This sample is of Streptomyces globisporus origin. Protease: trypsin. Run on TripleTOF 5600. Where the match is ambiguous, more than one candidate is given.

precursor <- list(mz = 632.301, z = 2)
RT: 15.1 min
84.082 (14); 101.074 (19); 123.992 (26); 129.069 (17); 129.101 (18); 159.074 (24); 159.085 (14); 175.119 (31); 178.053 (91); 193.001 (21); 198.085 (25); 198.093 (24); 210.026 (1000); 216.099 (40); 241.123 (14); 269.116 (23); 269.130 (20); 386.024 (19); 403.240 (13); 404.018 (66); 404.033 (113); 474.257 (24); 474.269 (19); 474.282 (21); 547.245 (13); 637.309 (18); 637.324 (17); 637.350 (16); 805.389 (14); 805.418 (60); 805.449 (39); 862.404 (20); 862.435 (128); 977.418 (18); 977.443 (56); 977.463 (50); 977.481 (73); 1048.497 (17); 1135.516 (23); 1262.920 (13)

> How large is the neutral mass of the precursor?
Neutral mass = 2 × (m/z − 1.00728) = 1262.587 Da.

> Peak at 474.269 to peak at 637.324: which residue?
A residue mass of 163.063, that of tyrosine (Y), matches the observed gap of 163.055.

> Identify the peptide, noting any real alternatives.
GASADGPAYAVER - 99%

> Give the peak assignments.
y1 = 175.119, b3-H2O = 198.085, b3 = 216.099, y4 = 474.269, y5 = 637.324, y7 = 805.418, y8 = 862.435, y9 = 977.463, y10 = 1048.497, y11 = 1135.516

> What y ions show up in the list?
y1, y4, y5, y7, y8, y9, y10 and y11.

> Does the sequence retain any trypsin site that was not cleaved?
Zero missed sites.